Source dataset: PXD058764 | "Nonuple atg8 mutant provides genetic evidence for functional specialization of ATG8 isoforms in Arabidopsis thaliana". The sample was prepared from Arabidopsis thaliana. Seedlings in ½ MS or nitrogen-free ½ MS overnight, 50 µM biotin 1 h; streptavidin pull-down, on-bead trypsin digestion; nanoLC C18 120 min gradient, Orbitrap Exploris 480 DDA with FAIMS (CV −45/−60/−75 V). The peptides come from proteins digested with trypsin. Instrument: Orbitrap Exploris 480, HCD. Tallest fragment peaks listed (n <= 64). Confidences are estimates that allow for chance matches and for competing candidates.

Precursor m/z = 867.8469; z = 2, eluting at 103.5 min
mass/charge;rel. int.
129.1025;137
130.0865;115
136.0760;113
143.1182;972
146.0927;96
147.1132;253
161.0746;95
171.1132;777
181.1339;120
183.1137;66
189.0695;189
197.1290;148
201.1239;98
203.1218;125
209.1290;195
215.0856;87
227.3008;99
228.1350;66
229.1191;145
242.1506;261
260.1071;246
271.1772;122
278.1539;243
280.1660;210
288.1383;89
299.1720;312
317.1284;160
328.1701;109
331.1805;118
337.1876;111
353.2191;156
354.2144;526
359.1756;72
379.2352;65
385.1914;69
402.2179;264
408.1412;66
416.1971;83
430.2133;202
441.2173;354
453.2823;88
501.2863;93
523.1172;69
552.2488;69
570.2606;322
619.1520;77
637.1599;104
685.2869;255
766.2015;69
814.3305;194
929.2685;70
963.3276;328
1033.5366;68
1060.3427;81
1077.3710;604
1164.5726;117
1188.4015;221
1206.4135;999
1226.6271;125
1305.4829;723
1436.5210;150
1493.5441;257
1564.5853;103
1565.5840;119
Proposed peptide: GLAGMVENC(mmts)EDEYMK (prob. 99%)
Chemical formula: C70H111N17O26S4
Theoretical neutral mass: 1733.6769 Da
Precursor error: +1.4 ppm
Share of listed intensity explained: 74%
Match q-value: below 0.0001
Precursor neutral mass: 1733.679 Da
Order not shown by the fragments: G1-L2
Matched peaks:
129.1025	y1-H2O
130.0865	y1-NH3
136.0760	immonium Y
143.1182	a2
147.1132	y1
161.0746	internal GM-CO
171.1132	b2
189.0695	internal GM
201.1239	internal VE-CO
229.1191	internal VE
242.1506	b3
260.1071	internal AGM
271.1772	a4
278.1539	y2
288.1383	internal GMV
299.1720	b4
359.1756	internal AGMV
402.2179	a5
408.1412	internal DEY
430.2133	b5
441.2173	y3
523.1172	internal C(mmts)EDE
552.2488	y4-H2O
570.2606	y4
685.2869	y5
814.3305	y6
963.3276	y7
1060.3427	y8-NH3
1077.3710	y8
1188.4015	y9-H2O
1206.4135	y9
1305.4829	y10
1436.5210	y11
1493.5441	y12
1564.5853	y13
1565.5840	y13 13C